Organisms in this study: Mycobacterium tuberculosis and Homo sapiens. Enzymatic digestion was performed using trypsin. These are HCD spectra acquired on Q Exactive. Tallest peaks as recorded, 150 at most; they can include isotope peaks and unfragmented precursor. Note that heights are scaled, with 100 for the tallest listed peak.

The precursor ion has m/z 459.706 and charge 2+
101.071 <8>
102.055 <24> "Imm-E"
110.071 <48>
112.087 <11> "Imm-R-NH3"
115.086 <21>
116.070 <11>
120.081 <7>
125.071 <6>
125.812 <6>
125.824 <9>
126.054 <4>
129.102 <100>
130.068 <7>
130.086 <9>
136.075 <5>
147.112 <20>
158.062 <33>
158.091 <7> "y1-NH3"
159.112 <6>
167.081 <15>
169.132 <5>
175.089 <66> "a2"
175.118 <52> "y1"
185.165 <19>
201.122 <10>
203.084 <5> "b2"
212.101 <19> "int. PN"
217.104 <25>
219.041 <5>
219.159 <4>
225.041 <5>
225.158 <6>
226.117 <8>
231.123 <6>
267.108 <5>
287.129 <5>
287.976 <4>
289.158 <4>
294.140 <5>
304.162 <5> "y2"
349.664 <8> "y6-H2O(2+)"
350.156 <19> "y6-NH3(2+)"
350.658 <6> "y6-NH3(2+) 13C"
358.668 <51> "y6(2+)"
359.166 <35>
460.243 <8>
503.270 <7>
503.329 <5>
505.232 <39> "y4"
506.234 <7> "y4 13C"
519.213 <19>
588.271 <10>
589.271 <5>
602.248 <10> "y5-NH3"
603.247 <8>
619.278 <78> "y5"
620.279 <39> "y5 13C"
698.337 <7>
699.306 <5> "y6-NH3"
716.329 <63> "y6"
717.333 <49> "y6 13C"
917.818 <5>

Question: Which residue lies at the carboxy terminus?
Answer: It is arginine (R).

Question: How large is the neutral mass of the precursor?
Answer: That works out to 917.397 Da: (m/z − 1.00728) × 2.

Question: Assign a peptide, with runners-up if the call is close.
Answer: {"CVPNSNER": "confident"}